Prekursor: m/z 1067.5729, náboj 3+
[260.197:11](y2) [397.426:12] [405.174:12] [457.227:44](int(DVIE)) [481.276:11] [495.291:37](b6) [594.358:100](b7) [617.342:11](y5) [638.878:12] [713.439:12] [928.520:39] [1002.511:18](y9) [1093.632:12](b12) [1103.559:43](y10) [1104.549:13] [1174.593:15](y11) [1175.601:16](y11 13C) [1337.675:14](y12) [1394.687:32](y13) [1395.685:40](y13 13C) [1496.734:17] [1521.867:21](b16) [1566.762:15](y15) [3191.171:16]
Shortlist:
1. LGGPGLVPVGFVSIIDIATGYATGNDVIEDIK | 90%
Molecular formula: C146H234N34O46 | Explained intensity: 75% | Protein: Bud emergence protein 1 (BEM1, P29366) | Protein positions: 201-232 | Measured neutral mass: 3199.697 Da | Residues whose order the peaks leave open: L1-L6, P8-V12, S13-D16, A18-T19, G24-V27, I28-D30, I31-K32

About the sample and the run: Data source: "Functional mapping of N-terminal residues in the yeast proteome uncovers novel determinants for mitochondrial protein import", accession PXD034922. In terms of species, the sample is from Saccharomyces cerevisiae. Recorded for this sample: strain: BY4741; material: cells; genotype: NAT3-protein A tagged; treatment: bait Nat3p (NatB); extract: IgG affinity purification of translating ribosomes (sel-TRAP). Digestion: trypsin. The measurements used Q Exactive as the mass spectrometer and HCD for fragmentation.